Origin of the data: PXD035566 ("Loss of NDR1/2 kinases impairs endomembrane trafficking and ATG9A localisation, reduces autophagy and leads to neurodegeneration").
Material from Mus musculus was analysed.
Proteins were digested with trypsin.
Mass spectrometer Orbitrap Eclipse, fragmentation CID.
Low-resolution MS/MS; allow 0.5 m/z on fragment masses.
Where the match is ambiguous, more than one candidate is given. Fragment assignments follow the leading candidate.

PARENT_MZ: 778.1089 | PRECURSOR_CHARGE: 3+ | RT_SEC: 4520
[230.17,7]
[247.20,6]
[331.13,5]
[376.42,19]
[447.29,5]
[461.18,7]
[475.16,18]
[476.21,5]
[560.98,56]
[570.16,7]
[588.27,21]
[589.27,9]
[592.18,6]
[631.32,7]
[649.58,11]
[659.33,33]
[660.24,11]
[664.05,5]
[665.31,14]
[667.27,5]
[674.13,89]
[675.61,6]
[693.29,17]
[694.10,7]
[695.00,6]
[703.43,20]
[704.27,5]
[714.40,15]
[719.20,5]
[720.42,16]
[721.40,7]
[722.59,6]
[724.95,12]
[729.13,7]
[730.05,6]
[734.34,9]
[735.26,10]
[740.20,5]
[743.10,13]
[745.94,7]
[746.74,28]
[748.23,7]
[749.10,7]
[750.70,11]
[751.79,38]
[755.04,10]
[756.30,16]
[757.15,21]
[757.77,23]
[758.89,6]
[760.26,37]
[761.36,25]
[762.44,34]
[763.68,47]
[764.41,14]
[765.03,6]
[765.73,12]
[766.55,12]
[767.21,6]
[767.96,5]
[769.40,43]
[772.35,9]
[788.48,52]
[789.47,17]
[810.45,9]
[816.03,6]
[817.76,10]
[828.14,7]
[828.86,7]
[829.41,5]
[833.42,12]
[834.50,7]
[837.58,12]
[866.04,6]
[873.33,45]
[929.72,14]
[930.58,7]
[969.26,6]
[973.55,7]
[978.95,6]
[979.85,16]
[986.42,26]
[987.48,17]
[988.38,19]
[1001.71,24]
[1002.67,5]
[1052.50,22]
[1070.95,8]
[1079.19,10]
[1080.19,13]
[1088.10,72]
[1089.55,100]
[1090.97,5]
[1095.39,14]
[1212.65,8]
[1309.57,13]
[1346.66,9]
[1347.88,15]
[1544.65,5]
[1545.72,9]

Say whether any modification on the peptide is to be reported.
Yes. Present: a TMT 6/10/11-plex tag on the N-terminus and a TMT 6/10/11-plex tag on K18.

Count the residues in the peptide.
18 amino acid residues.

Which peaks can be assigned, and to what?
y4	720.42
y5	833.42
y8(2+)	560.98
y10	1346.66
y10(2+)	674.13
y13(2+)	837.58
y14(2+)	873.33
y15(2+)	929.72
y17(2+)	1001.71
b1	331.13
b3	475.16
b4	588.27
b5	659.33
b6	788.48
b8	986.42
b10	1212.65
b13(2+)	750.70
b17(2+)	978.95
y4-17	703.43
a3	447.29
a5	631.32
precursor-18(3+)	772.35
b3 13C	476.21
b4 13C	589.27
b5 13C	660.24
y4-17 13C	704.27
y4 13C	721.40
b6 13C	789.47
y5 13C	834.50
b8 13C	987.48

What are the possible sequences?
[+229.1629]-TGSIAEPTPESSILSTRK[+229.1629] (confidence 99%)

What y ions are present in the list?
y4, y5, y8, y10, y13, y14, y15 and y17.